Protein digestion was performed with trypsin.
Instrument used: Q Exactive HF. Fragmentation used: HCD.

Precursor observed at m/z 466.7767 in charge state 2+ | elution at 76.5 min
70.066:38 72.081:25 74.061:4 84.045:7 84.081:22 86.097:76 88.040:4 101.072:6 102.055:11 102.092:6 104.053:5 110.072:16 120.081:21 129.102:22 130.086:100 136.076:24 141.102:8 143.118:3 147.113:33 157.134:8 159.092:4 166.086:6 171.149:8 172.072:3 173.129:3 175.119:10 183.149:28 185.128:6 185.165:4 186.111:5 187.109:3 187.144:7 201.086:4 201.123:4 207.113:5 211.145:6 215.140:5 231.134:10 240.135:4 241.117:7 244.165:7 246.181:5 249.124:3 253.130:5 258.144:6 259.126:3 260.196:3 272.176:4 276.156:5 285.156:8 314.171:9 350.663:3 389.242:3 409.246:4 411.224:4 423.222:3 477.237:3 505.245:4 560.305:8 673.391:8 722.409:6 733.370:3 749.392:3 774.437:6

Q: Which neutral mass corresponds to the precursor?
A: 931.539 Da, the result of (m/z minus 1.00728) times 2.

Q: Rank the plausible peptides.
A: PIEALYVK
Conf.: 95%

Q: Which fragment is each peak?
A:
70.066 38 P immonium
72.081 25 V immonium
74.061 4 none
84.045 7 E-H2O immonium
84.081 22 K-NH3 immonium
86.097 76 L/I immonium
88.040 4 none
101.072 6 none
102.055 11 E immonium
102.092 6 none
104.053 5 none
110.072 16 none
120.081 21 none
129.102 22 y1-H2O+
130.086 100 y1-NH3+
136.076 24 Y immonium
141.102 8 none
143.118 3 none
147.113 33 y1+
157.134 8 int(AL-CO)
159.092 4 none
166.086 6 none
171.149 8 none
172.072 3 none
173.129 3 none
175.119 10 none
183.149 28 a2+
185.128 6 int(AL)
185.165 4 none
186.111 5 none
187.109 3 none
187.144 7 none
201.086 4 int(EA)
201.123 4 none
207.113 5 none
211.145 6 b2+
215.140 5 none
231.134 10 none
240.135 4 none
241.117 7 none
244.165 7 none
246.181 5 y2+
249.124 3 none
253.130 5 none
258.144 6 none
259.126 3 none
260.196 3 none
272.176 4 none
276.156 5 none
285.156 8 none
314.171 9 int(IEA)
350.663 3 none
389.242 3 none
409.246 4 y3+
411.224 4 b4+
423.222 3 none
477.237 3 int(EALY)
505.245 4 none
560.305 8 none
673.391 8 none
722.409 6 y6+
733.370 3 none
749.392 3 none
774.437 6 none

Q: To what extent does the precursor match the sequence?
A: +1.0 ppm, based on a calculated m/z of 466.7762.

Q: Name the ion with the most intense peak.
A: The ion observed at m/z 130.086 is y1-NH3+. It represents the last residue (K), charge 1+ after loss of ammonia.